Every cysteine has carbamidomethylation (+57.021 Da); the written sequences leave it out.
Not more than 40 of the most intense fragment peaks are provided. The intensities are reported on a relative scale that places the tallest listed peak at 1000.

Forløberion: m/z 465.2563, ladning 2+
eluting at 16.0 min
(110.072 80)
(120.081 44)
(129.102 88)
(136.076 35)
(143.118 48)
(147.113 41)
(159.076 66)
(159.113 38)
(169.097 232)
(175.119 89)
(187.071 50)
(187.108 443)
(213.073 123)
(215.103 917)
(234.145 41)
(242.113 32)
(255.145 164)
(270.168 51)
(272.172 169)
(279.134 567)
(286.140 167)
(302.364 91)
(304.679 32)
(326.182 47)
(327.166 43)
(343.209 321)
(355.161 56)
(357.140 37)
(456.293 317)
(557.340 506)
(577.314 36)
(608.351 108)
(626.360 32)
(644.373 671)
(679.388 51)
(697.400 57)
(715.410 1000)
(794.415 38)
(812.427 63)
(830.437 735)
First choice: VDASTLAPR
How sure: 0.99
Mods: none
Mass error: +0.3 ppm
Cleavages seen: 8 of 8
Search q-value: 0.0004
Observed mass: 928.498 Da
Ion assignments: y7 (715.410) | b2 (215.103) | y8 (830.437) | y6 (644.373) | y5 (557.340) | a2 (187.108) | y3 (343.209) | y4 (456.293) | int AP (169.097) | y2 (272.172) | b3 (286.140) | y2-NH3 (255.145) | y1 (175.119) | int AS (159.076) | y8-H2O (812.427) | y7-H2O (697.400) | b4-H2O (355.161) | y5-H2O++ (270.168) | int DA (187.071) | y3-NH3 (326.182) | y6-H2O (626.360)

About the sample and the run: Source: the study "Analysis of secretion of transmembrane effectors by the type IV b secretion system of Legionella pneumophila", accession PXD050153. The sample was sourced from Legionella pneumophila. Proteolytic enzyme: trypsin. Note that the data were acquired on Q Exactive with HCD fragmentation.